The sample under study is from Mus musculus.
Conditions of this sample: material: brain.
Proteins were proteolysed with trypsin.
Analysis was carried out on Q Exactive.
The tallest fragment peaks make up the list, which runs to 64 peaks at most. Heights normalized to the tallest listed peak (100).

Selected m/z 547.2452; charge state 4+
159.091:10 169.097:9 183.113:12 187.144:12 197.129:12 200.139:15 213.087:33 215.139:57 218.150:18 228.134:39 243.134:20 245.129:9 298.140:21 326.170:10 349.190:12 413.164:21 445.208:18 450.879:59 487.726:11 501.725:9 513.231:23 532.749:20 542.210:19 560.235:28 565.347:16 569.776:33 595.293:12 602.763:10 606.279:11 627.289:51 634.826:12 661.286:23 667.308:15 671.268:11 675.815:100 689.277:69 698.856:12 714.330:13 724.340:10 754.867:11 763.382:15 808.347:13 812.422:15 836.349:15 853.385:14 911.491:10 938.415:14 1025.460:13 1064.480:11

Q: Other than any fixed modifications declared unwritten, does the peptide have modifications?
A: The answer is no.

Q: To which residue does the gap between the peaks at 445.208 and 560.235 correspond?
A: The gap amounts to 115.027; the matching residue is aspartate (D) at residue mass 115.027.

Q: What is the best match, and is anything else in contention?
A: FPAEDEFPDLSSHNNHMAK (confidence 98%)

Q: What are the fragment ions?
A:
ion	m/z
y2	218.150
y3	349.190
y6	714.330
y9	1025.460
y9^2	513.231
y10^2	569.776
y11^2	627.289
y12^2	675.815
y12^3	450.879
b2	245.129
b4	445.208
b5	560.235
b6	689.277
b7	836.349
y2-H2O	200.139
y12-NH3^2	667.308
b6-H2O	671.268
a6	661.286
a7	808.347
internal PA	169.097
internal PD	213.087
internal PAE	298.140
internal PDL	326.170
internal PAED	413.164
internal PAEDE	542.210

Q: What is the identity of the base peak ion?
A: m/z 675.815: y12^2, the last 12 residues (PDLSSHNNHMAK), charge 2+.

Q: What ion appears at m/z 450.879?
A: The peak at m/z 450.879 is the ion y12^3, which here means the last 12 residues (PDLSSHNNHMAK), charge 3+.

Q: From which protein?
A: Creatine kinase B-type (Ckb, Q04447), residues 14 to 32.